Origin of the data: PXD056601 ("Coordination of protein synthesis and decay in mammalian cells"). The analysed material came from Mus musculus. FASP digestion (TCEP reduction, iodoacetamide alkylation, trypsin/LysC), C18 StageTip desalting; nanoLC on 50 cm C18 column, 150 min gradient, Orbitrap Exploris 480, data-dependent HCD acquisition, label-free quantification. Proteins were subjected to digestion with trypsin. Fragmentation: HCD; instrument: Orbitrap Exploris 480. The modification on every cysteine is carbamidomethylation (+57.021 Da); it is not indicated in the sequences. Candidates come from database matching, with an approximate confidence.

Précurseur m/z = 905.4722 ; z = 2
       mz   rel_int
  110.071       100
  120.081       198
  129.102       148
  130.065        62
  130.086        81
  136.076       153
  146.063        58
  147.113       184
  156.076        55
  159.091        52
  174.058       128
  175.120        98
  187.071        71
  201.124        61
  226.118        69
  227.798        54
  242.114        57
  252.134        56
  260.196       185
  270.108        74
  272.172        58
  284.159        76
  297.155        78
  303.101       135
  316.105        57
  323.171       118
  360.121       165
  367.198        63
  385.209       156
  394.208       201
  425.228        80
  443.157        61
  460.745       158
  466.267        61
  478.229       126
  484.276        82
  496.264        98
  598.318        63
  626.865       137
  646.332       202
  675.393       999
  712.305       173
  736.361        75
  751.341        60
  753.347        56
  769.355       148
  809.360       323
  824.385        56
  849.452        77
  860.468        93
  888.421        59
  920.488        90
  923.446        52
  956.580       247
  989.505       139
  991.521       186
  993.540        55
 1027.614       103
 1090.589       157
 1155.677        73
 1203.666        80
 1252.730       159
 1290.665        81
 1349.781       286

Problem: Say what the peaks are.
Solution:
147.113: y1
260.196: y2
956.580: y10
1027.614: y11
1155.677: y13
1252.730: y14
626.865: y14++
1349.781: y15
675.393: y15++
174.058: b1
303.101: b2
360.121: b3
712.305: b7
129.102: y1-H2O
130.086: y1-NH3
443.157: b4-H2O
146.063: a1
226.118: internal PGA
252.134: internal PPG
297.155: internal PGAA
323.171: internal PPGA
394.208: internal PPGAA

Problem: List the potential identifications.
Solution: (+42.01)-MEGTPPGAAPSSALAAVLK
Reliability: 0.99

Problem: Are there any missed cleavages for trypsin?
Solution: None.

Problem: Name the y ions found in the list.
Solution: y1, y2, y10, y11, y13, y14 and y15.